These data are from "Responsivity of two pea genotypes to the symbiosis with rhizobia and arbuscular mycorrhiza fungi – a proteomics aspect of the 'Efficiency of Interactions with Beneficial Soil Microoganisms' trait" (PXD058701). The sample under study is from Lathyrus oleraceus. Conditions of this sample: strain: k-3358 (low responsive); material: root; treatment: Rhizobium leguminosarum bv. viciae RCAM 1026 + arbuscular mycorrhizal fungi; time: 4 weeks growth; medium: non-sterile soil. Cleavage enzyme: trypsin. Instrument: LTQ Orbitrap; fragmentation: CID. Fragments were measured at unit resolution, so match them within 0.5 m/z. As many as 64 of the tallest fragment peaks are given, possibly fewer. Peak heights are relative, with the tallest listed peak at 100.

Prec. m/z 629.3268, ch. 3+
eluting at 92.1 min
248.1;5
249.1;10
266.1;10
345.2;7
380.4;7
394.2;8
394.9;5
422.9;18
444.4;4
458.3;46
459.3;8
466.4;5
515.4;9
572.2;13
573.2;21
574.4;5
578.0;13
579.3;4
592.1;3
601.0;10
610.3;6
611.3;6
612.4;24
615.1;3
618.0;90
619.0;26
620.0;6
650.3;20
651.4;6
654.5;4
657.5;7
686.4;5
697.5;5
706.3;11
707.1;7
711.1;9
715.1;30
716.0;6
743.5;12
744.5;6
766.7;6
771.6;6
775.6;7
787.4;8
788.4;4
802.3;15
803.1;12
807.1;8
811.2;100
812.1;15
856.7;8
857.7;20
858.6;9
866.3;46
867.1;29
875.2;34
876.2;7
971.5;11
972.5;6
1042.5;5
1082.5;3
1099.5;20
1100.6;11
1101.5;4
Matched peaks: {"y3": 345.2, "y5": 573.2, "y6": 686.4, "y7": 743.5, "y8": 857.7, "y9": 971.5, "y10": 1042.5, "y11": 1099.5, "y13^2+": 654.5, "y14^2+": 711.1, "y15^2+": 775.6, "y16^2+": 811.2, "y17^2+": 875.2, "b2": 266.1, "b4": 466.4, "b5": 579.3, "b6": 650.3, "b7": 787.4, "b7^2+": 394.2, "b8^2+": 422.9, "b10^2+": 515.4, "b11^2+": 572.2, "b12^2+": 601.0, "b13^2+": 657.5, "b14^2+": 715.1, "b15^2+": 771.6, "b16^2+": 807.1, "b2-H2O": 248.1, "b2-NH3": 249.1, "y4 or b9^2+": 458.3, "b14-NH3^2+ or b14-H2O^2+": 706.3, "y5 iso1": 574.4, "b6 iso1": 651.4, "y7 iso1": 744.5, "b7 iso1": 788.4, "y8 iso1": 858.6, "y9 iso1": 972.5, "y11 iso1": 1100.6}
Peptide call: HQAELAHGANNGLDIAVR
Estimated confidence: very high
Monoisotopic mass: 1884.9555 Da
Bond coverage: 16 of 17
Taxon: Pisum sativum
Neutral mass: 1884.959 Da